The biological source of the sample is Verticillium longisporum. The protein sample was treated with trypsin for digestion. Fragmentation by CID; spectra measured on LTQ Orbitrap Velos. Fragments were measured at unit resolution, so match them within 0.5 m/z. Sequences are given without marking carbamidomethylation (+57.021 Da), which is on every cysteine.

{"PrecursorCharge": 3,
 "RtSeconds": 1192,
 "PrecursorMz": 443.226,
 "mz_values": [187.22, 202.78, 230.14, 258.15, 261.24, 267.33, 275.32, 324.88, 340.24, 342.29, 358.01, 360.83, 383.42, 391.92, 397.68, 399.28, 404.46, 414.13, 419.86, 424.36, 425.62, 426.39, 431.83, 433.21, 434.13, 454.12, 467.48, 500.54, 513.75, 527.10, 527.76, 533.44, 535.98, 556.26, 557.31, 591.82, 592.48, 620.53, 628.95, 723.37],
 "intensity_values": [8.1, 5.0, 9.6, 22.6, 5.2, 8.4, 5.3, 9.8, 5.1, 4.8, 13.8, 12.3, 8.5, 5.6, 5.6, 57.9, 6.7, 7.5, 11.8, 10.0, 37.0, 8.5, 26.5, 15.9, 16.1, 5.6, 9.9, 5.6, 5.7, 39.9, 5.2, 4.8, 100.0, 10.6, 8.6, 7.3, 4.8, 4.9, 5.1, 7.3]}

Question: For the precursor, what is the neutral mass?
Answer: Computed: 1326.656 Da. Method: (m/z − 1.00728) × 3.

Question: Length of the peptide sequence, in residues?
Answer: The peptide has 11 residues.

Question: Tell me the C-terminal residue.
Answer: Residue: lysine (K).

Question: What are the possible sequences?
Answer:
1) AWHTLADEEKK (confidence 99%)

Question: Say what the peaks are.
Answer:
202.78	y3++
230.14	a2
258.15	b2
267.33	y4++
275.32	y2
324.88	y5++
419.86	y10+++
467.48	y8++
527.10	b9++
533.44	y4
535.98	y9++
628.95	y10++

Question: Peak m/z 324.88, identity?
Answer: At m/z 324.88 the ion is y5++, which denotes the last 5 residues (DEEKK), charge 2+.